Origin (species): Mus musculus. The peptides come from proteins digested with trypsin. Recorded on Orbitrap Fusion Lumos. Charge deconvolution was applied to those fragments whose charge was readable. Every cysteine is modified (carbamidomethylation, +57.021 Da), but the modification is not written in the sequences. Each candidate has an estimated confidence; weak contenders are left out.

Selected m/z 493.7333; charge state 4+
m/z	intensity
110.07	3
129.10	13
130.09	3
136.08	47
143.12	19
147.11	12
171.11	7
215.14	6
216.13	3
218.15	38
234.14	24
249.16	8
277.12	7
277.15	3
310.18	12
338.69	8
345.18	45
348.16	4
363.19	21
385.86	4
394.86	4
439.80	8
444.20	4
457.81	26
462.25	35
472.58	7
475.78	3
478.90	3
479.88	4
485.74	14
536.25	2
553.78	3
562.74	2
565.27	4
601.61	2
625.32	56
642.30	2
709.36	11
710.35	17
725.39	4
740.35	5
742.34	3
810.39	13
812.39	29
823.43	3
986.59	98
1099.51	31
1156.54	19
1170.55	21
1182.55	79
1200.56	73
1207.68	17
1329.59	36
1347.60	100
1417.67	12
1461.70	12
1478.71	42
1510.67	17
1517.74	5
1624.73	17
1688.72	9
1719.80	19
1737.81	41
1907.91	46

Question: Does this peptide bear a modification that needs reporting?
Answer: Yes, the peptide carries oxidation on M11.

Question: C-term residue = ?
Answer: That is lysine (K).

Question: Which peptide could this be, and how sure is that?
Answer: AVIHYRDDETM(ox)YVESK - 99%

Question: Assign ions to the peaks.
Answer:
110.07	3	imm. H
129.10	13	y1-H2O+
130.09	3	y1-NH3+
136.08	47	imm. Y
143.12	19	a2+
147.11	12	y1+
171.11	7	b2+
215.14	6	n/a
216.13	3	y2-H2O+
218.15	38	n/a
234.14	24	y2+
249.16	8	n/a
277.12	7	n/a
277.15	3	n/a
310.18	12	n/a
338.69	8	n/a
345.18	45	y3-H2O+
348.16	4	n/a
363.19	21	y3+
385.86	4	n/a
394.86	4	n/a
439.80	8	n/a
444.20	4	n/a
457.81	26	n/a
462.25	35	y4+
472.58	7	n/a
475.78	3	n/a
478.90	3	n/a
479.88	4	n/a
485.74	14	b8++
536.25	2	n/a
553.78	3	n/a
562.74	2	n/a
565.27	4	n/a
601.61	2	n/a
625.32	56	y5+
642.30	2	n/a
709.36	11	n/a
710.35	17	n/a
725.39	4	n/a
740.35	5	n/a
742.34	3	n/a
810.39	13	n/a
812.39	29	n/a
823.43	3	n/a
986.59	98	n/a
1099.51	31	b9+
1156.54	19	n/a
1170.55	21	n/a
1182.55	79	b10-H2O+
1200.56	73	b10+
1207.68	17	n/a
1329.59	36	b11-H2O+
1347.60	100	b11+
1417.67	12	n/a
1461.70	12	n/a
1478.71	42	n/a
1510.67	17	b12+
1517.74	5	n/a
1624.73	17	y13-CH4SO+
1688.72	9	y13+
1719.80	19	n/a
1737.81	41	y14-CH4SO+
1907.91	46	n/a

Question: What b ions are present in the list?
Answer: b2, b8, b9, b10, b11 and b12.